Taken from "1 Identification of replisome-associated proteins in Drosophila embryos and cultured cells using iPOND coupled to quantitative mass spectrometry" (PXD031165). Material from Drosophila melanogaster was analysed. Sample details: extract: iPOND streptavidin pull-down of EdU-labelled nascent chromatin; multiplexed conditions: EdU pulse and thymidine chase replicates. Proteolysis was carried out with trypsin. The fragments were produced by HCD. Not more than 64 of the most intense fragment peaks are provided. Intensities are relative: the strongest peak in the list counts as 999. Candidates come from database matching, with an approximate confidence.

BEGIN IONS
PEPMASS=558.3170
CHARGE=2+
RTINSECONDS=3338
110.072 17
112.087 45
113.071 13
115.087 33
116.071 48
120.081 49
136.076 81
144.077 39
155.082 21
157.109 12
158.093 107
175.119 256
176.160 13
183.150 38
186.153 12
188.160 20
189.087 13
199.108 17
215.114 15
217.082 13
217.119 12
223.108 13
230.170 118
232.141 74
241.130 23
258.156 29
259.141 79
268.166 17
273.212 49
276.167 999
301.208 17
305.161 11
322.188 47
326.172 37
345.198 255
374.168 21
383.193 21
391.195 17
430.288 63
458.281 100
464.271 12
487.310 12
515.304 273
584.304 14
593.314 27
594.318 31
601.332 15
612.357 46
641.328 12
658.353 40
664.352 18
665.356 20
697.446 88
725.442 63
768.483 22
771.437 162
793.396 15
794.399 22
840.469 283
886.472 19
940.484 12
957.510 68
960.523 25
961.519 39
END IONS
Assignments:
175.119,y(1) +R
276.167,y(2) +T
391.195,y(3) +D
601.332,y(5) +PI
658.353,y(6) +G
771.437,y(7) +L
345.198,b(1) +(tmt)-D
458.281,b(2) +L
515.304,b(3) +G
612.357,b(4) +P
725.442,b(5) +I
840.469,b(6) +D
157.109,y(1)-H2O
158.093,y(1)-NH3
258.156,y(2)-H2O
259.141,y(2)-NH3
374.168,y(3)-NH3
584.304,y(5)-NH3
641.328,y(6)-NH3
430.288,a(2)
487.310,a(3)
697.446,a(5)
155.082,internal GP
189.087,internal DT-CO
217.082,internal DT
268.166,internal LGP
326.172,internal PID
383.193,internal GPID
112.087,imm R-NH3
230.170,intact tag
Best candidate: (tmt)-DLGPIDTR (confidence 99%)
Molecular formula: C45[13C]4H83N12[15N]O16
Calculated mass: 1114.6185 Da
Precursor mass error: +0.8 ppm
Matched intensity: 77%
Source protein: Large ribosomal subunit protein uL30m (mRpL30, Q8SYI9)
Species: Drosophila melanogaster
Neutral mass: 1114.619 Da
Order not fixed by the main ion series: none